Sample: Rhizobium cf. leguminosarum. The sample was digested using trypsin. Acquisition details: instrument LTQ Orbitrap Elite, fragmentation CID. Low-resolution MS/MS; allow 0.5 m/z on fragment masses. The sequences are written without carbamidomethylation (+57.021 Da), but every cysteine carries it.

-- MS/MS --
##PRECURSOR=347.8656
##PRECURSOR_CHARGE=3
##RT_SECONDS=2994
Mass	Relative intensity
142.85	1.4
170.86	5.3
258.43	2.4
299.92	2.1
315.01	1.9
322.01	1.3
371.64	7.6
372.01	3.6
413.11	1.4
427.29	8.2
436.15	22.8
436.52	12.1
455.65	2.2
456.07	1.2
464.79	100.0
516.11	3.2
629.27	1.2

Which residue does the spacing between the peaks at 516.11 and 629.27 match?
The residue mass of leucine or isoleucine (L/I) is 113.08, which matches the gap of 113.16.

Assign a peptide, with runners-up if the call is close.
{"LGELLGHFR": "confident, 99%"}

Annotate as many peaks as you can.
y2 +FR 322.01
y4 +GH 516.11
y4++ 258.43
y5 +L 629.27
y6++ +L 371.64
y7++ +E 436.15
y8++ +G 464.79
b2 +LG 170.86
b3 +E 299.92
b4 +L 413.11
y7-H2O++ 427.29
y8-H2O++ 455.65

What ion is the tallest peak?
The ion observed at m/z 464.79 is y8++. It represents the last 8 residues (GELLGHFR), charge 2+.

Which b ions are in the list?
b2, b3 and b4.

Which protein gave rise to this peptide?
Nucleotidyltransferase family protein (EHI47_31765, A0A444HM05, Rhizobium leguminosarum), residues 92 to 100; number of other genes with the same peptide: 2.

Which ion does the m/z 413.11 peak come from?
m/z 413.11 is b4: the first 4 residues (LGEL), charge 1+.